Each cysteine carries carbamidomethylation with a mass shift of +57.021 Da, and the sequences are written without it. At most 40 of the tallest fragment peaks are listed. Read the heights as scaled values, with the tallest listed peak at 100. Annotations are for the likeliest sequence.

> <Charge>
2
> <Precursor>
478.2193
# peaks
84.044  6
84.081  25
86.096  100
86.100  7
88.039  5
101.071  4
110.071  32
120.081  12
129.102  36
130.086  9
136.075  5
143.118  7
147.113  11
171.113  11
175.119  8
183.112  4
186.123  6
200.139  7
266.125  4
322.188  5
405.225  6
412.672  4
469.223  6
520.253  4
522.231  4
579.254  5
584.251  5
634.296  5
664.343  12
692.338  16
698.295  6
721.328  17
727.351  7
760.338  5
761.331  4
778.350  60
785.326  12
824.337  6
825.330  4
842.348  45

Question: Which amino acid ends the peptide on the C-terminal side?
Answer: R = arginine.

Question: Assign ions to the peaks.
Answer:
immonium L/I 86.096
immonium D 88.039
immonium F 120.081
a2+ 143.118
b2+ 171.113
y1+ 175.119
y2+ 322.188
y3-CH4SO+ 405.225
y7-H2O++ 412.672
y3+ 469.223
y4-CH4SO+ 520.253
y4+ 584.251
y5-CH4SO+ 634.296
y5+ 698.295
y6-CH4SO+ 721.328
y7-CH4SO+ 778.350
y6+ 785.326
y7-H2O+ 824.337
y7-NH3+ 825.330
y7+ 842.348

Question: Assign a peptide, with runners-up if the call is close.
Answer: IGSNDM[+15.9949]FR [near certain]

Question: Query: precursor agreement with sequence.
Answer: Calculated m/z 478.2187 implies an error of +1.2 ppm.

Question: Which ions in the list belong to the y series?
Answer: y1, y2, y3, y4, y5, y6 and y7.

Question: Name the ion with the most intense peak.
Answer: That peak, m/z 86.096, is immonium L/I: the immonium ion of leucine or isoleucine.

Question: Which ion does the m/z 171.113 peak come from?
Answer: The m/z 171.113 peak is b2+, meaning the first 2 residues (IG), charge 1+.